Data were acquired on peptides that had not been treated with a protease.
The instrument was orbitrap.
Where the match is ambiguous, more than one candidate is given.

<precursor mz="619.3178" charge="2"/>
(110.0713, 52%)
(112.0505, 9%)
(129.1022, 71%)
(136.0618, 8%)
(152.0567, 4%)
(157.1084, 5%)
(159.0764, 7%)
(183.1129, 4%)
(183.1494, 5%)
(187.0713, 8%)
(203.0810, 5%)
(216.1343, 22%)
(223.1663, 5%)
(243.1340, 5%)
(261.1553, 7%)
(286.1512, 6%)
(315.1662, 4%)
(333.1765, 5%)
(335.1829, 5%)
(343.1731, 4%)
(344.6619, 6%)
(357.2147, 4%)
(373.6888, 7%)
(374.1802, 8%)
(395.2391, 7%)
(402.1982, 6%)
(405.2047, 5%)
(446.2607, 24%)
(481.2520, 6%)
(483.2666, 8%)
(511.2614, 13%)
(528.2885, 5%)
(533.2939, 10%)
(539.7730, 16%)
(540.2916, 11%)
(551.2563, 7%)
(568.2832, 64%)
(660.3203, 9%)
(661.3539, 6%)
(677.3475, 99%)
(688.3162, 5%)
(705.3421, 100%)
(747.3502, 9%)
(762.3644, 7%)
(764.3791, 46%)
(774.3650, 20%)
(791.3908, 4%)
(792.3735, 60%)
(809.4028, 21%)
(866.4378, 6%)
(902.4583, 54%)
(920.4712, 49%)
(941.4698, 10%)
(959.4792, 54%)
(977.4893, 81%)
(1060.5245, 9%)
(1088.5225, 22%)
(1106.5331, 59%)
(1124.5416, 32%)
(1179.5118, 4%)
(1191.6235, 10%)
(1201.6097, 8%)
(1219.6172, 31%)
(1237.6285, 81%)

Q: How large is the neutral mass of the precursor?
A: 1236.621 Da; that is (m/z − 1.00728) times 2.

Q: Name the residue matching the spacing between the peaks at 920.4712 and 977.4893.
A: They sit 57.0181 apart, and that matches glycine (G) (residue mass 57.0215).

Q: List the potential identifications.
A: REGPAGHSKGEL (99%)

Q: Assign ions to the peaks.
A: 446.2607 is y4 | 533.2939 is y5 | 286.1512 is b2 | 343.1731 is b3 | 511.2614 is b5 | 568.2832 is b6 | 705.3421 is b7 | 792.3735 is b8 | 920.4712 is b9 | 977.4893 is b10 | 1106.5331 is b11 | 243.1340 is y2-H2O | 551.2563 is b6-NH3 | 688.3162 is b7-NH3 | 344.6619 is b7-NH3²⁺ | 774.3650 is b8-H2O | 902.4583 is b9-H2O | 959.4792 is b10-H2O | 1088.5225 is b11-H2O | 483.2666 is a5 | 540.2916 is a6 | 677.3475 is a7 | 764.3791 is a8 | 1237.6285 is precursor | 159.0764 is int(EG-CO) | 187.0713 is int(EG) | 216.1343 is int(SK) | 315.1662 is int(KGE) | 402.1982 is int(SKGE) | 110.0713 is immonium H

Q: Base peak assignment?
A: mz=705.3421; ion=b7; description=the first 7 residues (REGPAGH), charge 1+